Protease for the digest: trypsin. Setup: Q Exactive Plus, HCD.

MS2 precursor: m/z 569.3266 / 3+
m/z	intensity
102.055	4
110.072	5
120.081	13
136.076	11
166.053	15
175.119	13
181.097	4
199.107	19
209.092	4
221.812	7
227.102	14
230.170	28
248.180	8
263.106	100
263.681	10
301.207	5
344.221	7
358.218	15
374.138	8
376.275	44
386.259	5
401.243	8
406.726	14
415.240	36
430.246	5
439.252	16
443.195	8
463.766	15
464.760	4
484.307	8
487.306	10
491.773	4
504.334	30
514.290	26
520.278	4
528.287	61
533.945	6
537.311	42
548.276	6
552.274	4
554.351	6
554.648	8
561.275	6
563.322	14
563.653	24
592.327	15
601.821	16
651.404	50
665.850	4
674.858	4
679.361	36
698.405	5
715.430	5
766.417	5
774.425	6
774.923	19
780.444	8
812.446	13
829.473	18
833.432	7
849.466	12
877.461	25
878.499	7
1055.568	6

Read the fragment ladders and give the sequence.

Precursor (3+) at m/z 569.3266: neutral mass 1704.958 Da.

y ions in order from the C-terminus, measured from water plus a proton (19.018):
y1 376.275: +357.257 = K(+229.16)
y2 504.334: +128.059 = Q
y3 651.404: +147.070 = F
y4 780.444: +129.040 = E
From the final y ion to the full peptide (MH+): 925.52 = a gap, left open

Starting from a proton (1.007), the b series reads from the N-terminus:
b? 715.430: +714.423 = a gap, left open
b? 829.473: +114.043 = N
b? 1055.568: +226.095 = a gap, perhaps E + P
What remains between the final b ion and the whole peptide (MH+, less water)? 632.39 = a gap, left open

Across the two ladders, b 829.473 to the complement of y 780.444: 97.06 = P

The steps fix (714.423 Da)NPEFQK[+229.1629], where a mass stands for residues that they leave open.

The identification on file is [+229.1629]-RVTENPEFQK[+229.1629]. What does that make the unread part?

[+229.1629]-RVTE accounts for the 714.423 gap (calc. 714.423).
Whole peptide: calculated 1704.956 Da, measured 1704.958.

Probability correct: 99%
Peak identities:
  528.287 b7(2+)
  651.404 y3
  376.275 y1
  415.240 b5(2+)
  504.334 y2
  230.170 cleaved tag
  563.653 precursor-17(3+)
  199.107 internal-PE-28
  829.473 b5
  601.821 b8(2+)
  439.252 y5(2+)
  463.766 b6(2+)
  358.218 b4(2+)
  227.102 internal-PE
  406.726 b5-17(2+)
  563.322 precursor-18(3+)
  812.446 b5-17
  120.081 F immonium
  487.306 y2-17
  780.444 y4
  1055.568 b7
  698.405 b4-17
  715.430 b4
  430.246 y5-18(2+)
  665.850 b9(2+)
  209.092 internal-PE-18
  102.055 E immonium